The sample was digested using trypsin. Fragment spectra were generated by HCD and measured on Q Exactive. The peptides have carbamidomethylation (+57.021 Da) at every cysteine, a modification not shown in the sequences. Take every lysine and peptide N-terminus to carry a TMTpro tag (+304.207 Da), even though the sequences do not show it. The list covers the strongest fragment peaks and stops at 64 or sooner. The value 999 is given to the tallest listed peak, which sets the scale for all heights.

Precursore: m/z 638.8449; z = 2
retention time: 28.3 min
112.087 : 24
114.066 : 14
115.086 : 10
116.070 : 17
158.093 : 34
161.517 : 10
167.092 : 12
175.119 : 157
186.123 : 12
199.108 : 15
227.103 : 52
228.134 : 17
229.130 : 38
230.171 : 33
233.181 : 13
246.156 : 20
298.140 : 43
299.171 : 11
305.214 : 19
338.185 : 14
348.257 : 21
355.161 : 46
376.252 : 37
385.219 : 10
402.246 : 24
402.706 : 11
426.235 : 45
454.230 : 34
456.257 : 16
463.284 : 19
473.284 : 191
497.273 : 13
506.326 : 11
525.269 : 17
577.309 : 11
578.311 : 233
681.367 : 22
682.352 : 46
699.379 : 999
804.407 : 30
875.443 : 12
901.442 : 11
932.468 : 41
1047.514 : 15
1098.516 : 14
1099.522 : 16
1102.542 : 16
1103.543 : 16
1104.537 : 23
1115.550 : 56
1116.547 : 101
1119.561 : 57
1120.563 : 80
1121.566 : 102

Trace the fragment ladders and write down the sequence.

Taking the precursor at m/z 638.8449 with its charge of 2+, we get a neutral mass of 1275.675 Da.

y ions, from the C-terminus, starting at water plus a proton (19.018):
y1 175.119: +156.101 = R
y2 246.156: +71.037 = A
y ion 402.246: +156.090 = possibly R, or G + V (order not shown)
y ion 473.284: +71.038 = A
y ion 699.379: +226.095 = possibly E + P (order not shown)
y ion 901.442: +202.063 = possibly A + M, or D + S (order not shown)
Remaining mass between the last y ion and MH+: 375.24 = A with the terminal +304.21

b ladder, read from the N-terminal end, beginning with a proton (1.007):
b1 376.252: +375.245 = A with the terminal +304.21
b2 463.284: +87.032 = S
b3 578.311: +115.027 = D
b5 804.407: +226.096 = possibly E + P (order not shown)
b6 875.443: +71.036 = A
b7 932.468: +57.025 = G
Step from the final b ion to the whole peptide (MH+ - H2O): 326.20 = a gap that this step does not resolve

Given the precursor mass, the b ion at 932.468 and the y ion at 246.156 break bonds that are 99.07 apart: V

Combined: ASD(226.096 Da)AGVAR. These steps give only the mass of each gap.

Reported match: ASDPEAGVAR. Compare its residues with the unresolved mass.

226.096 = PE (calculated 226.095)
Calculated mass 1275.674 Da; observed 1275.675 Da.

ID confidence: firm, 99%
What each peak is:
- 112.09: imm R-17
- 158.09: y1-17
- 175.12: y1
- 199.11: int. PE-28
- 227.10: int. PE
- 228.13: int. AGV
- 229.13: y2-17
- 246.16: y2
- 298.14: int. PEA
- 299.17: int. AGVA
- 305.21: whole tag
- 348.26: a1
- 355.16: int. PEAG
- 376.25: b1
- 385.22: y4-17
- 402.25: y4
- 454.23: int. PEAGV
- 456.26: y5-17
- 463.28: b2
- 473.28: y5
- 525.27: int. PEAGVA
- 578.31: b3
- 681.37: y7-18
- 682.35: y7-17
- 699.38: y7
- 804.41: b5
- 875.44: b6
- 901.44: y9
- 932.47: b7